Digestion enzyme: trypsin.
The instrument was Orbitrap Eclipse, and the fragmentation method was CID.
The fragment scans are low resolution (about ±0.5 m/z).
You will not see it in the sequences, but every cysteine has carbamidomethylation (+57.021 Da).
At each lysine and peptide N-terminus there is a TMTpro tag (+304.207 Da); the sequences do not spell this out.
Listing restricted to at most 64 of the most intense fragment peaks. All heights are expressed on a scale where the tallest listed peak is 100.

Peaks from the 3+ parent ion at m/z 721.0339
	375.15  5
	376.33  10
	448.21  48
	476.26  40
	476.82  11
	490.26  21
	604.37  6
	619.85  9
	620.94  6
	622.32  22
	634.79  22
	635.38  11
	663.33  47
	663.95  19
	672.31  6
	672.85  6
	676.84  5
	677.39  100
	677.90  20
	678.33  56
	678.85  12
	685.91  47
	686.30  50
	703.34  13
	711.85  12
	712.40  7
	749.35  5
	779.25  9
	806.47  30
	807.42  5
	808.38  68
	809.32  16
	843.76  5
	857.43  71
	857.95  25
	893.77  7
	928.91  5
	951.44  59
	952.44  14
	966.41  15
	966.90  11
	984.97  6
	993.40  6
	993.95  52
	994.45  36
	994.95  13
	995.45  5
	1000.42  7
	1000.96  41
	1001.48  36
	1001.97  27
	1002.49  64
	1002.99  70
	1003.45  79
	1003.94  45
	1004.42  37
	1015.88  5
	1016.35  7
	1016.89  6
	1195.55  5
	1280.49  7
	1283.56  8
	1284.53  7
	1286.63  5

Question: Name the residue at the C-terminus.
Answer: R, arginine.

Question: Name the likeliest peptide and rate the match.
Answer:
1) AVESDKDGSTDASDR | 99%

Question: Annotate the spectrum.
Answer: b1 or y7^2 at 376.33, y4 at 448.21, b3 at 604.37, b6^2 at 619.85, b7^2 at 677.39, b9^2 at 749.35, y12^2 at 779.25, b5 at 806.47, b5 iso1 at 807.42, y8 at 808.38, y8 iso1 at 809.32, b11^2 at 857.43, b14-H2O^2 at 984.97, b14^2 at 993.95

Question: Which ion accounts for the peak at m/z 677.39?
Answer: The peak at m/z 677.39 is assigned to b7^2, which represents the first 7 residues (AVESDKD), charge 2+.

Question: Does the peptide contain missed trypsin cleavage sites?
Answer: Count: 1. Location: after K6.